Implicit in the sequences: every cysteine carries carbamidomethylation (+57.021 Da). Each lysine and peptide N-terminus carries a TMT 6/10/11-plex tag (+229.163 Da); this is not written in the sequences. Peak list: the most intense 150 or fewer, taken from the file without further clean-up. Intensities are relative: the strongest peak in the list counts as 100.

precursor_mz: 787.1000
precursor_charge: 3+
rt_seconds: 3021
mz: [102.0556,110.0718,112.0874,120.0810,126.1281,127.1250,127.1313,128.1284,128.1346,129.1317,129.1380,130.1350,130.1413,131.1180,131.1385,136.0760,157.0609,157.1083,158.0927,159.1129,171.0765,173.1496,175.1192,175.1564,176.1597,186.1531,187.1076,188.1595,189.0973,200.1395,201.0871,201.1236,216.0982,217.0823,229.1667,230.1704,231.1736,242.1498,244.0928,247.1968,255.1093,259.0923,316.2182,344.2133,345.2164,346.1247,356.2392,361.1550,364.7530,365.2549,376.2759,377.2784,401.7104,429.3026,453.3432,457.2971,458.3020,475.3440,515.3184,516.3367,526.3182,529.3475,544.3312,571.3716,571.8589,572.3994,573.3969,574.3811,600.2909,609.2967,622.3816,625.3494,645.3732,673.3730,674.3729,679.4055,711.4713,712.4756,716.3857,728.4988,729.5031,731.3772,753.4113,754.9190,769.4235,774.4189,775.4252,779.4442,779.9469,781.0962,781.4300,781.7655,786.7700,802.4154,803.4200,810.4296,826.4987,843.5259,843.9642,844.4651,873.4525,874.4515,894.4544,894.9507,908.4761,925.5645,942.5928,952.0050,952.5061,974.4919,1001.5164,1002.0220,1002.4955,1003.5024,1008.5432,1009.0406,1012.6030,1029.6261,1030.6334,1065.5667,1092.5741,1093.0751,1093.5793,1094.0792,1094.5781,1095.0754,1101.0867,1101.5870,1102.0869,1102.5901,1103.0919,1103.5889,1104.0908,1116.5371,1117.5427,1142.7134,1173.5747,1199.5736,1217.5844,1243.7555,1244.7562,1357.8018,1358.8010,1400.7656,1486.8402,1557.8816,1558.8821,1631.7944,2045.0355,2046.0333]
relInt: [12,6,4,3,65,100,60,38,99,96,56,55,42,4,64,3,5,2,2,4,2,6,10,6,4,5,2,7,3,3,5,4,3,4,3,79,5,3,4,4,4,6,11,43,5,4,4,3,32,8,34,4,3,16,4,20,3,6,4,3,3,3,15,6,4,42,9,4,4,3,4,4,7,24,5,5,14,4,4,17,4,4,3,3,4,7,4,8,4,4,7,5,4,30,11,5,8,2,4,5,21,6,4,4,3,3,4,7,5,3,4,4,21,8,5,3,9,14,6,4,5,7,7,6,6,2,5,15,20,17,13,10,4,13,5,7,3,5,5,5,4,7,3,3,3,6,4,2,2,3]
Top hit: NLSEEAENTISVDRPVK
Estimated confidence: 0.99
Mods: only the fixed ones
Precursor error: -0.6 ppm
Share of listed intensity explained: 83%
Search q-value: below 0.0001
Source protein: Calpain-3 (Capn3, Q64691)
Organism: Mus musculus
Stretches of unproven order: none
What each peak is: 102.0556 = imm E; 112.0874 = imm R-17; 126.1281 = tag reporter; 127.1250 = tag reporter; 127.1313 = tag reporter; 128.1284 = tag reporter; 128.1346 = tag reporter; 129.1317 = tag reporter; 129.1380 = tag reporter; 130.1350 = tag reporter; 130.1413 = tag reporter; 131.1385 = tag reporter; 159.1129 = SV-28 internal; 187.1076 = SV internal; 201.0871 = EA internal; 201.1236 = LS internal; 216.0982 = NT internal; 217.0823 = SE internal; 230.1704 = intact tag; 231.1736 = intact tag+i; 244.0928 = EN internal; 259.0923 = EE internal; 316.2182 = a1; 344.2133 = b1; 345.2164 = b1+i; 346.1247 = SEE internal; 356.2392 = y4-17^2; 364.7530 = y4^2; 365.2549 = y4^2+i; 376.2759 = y1; 377.2784 = y1+i; 429.3026 = a2; 457.2971 = b2; 458.3020 = b2+i; 475.3440 = y2; 515.3184 = y7^2; 516.3367 = a3; 526.3182 = b3-18; 544.3312 = b3; 571.8589 = y8^2; 572.3994 = y3; 622.3816 = y9^2; 645.3732 = a4; 673.3730 = b4; 674.3729 = b4+i; 679.4055 = y10^2; 711.4713 = y4-17; 712.4756 = y4-17+i; 728.4988 = y4; 729.5031 = y4+i; 774.4189 = a5; 775.4252 = a5+i; 779.4442 = y12^2; 779.9469 = y12^2+i; 781.0962 = precursor-18^3; 781.4300 = precursor-17^3; 781.7655 = precursor-17^3+i; 802.4154 = b5; 803.4200 = b5+i; 826.4987 = y5-17; 843.5259 = y5; 843.9642 = y13^2; 844.4651 = y13^2+i; 873.4525 = b6; 874.4515 = b6+i; 894.4544 = b14^2; 894.9507 = b14^2+i; 925.5645 = y6-17; 942.5928 = y6; 952.0050 = y15^2; 952.5061 = y15^2+i; 1002.4955 = b7; 1003.5024 = b7+i; 1008.5432 = y16^2; 1009.0406 = y16^2+i; 1012.6030 = y7-17; 1029.6261 = y7; 1030.6334 = y7+i; 1116.5371 = b8; 1117.5427 = b8+i; 1142.7134 = y8; 1199.5736 = b9-18; 1217.5844 = b9; 1243.7555 = y9; 1244.7562 = y9+i; 1357.8018 = y10; 1358.8010 = y10+i; 1486.8402 = y11; 1557.8816 = y12; 1558.8821 = y12+i; 1631.7944 = b13

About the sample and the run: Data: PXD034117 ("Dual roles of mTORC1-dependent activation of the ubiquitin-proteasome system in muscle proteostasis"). Origin (species): Mus musculus. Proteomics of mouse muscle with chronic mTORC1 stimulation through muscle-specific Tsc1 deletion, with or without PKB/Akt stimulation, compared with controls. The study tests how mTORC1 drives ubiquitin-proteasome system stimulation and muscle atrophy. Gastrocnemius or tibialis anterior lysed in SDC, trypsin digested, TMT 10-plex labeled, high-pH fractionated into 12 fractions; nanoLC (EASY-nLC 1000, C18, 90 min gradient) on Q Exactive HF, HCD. The sample: material: skeletal muscle. The proteins were cleaved with trypsin. Note that the instrument was Q Exactive HF.